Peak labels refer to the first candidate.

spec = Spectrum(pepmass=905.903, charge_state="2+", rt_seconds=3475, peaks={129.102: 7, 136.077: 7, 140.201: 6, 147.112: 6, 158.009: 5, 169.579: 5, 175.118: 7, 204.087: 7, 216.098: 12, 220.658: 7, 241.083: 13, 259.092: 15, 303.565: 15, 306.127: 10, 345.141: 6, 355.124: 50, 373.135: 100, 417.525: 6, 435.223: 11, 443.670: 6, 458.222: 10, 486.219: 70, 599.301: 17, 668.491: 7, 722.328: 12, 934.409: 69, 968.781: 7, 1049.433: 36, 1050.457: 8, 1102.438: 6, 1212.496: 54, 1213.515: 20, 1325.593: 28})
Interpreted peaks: {"y1-H2O": 129.102, "imm Y": 136.077, "y1": 147.112, "int TN": 216.098, "b2-H2O": 241.083, "b2": 259.092, "a3": 345.141, "b3-H2O": 355.124, "b3": 373.135, "y4": 435.223, "a4": 458.222, "b4": 486.219, "b5": 599.301, "y7": 722.328, "y9": 934.409, "y10": 1049.433, "y11": 1212.496, "y12": 1325.593}
Plausible peptides: {"[Formyl]-ETNLLYDPDESASSNK": "90%"}
Backbone bonds with an ion: 9 of 15
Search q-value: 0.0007
Organism: Bos taurus
Neutral mass: 1809.791 Da
Residues the ladder does not order: E1-T2, P8-D9, E10-A12, S13-N15

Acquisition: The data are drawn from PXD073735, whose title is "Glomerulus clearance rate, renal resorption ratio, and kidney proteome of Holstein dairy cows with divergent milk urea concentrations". The sample under study is from Bos taurus. Experimental condition: strain: German Holstein; material: kidney cortex and medulla; medium: total mixed ration, 15% crude protein. Digestion protease: trypsin. Note that the instrument was Q Exactive HF.